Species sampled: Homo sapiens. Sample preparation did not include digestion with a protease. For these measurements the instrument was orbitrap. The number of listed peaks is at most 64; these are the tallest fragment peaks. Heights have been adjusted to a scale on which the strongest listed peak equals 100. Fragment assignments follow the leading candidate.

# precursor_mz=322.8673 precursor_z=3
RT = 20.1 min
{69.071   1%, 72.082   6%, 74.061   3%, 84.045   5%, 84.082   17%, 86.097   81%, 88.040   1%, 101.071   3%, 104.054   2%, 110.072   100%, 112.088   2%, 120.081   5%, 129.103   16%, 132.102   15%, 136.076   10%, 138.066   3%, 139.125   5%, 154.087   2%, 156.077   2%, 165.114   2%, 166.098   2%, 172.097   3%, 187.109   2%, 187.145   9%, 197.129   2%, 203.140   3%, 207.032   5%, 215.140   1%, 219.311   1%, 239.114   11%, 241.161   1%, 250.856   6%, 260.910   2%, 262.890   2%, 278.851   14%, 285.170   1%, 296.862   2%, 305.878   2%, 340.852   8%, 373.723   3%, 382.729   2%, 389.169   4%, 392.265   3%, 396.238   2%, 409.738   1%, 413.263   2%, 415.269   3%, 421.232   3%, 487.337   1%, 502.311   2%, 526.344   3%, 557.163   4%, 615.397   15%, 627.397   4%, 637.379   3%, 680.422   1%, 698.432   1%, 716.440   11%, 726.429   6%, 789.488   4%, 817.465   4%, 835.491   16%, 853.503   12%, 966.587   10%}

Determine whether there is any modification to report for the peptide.
Negative.

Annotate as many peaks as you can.
132.102 [y1]; 203.140 [y2]; 487.337 [y4]; 615.397 [y5]; 415.269 [y7(2+)]; 239.114 [b2]; 382.729 [b6(2+)]; 835.491 [b7]; 373.723 [b6-H2O(2+)]; 409.738 [b7-NH3(2+)]; 966.587 [prec]; 187.145 [TL-CO internal]; 197.129 [TL-H2O internal]; 215.140 [TL internal]; 285.170 [QR internal]; 413.263 [QRK internal]; 526.344 [LQRK internal]; 74.061 [imm. T]; 84.045 [imm. Q-NH3]; 84.082 [imm. K-NH3]; 86.097 [imm. L/I]; 101.071 [imm. Q]; 110.072 [imm. H]; 112.088 [imm. R-NH3]

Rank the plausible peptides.
HTLQRKAL
Certainty: 99%
Runners-up: none close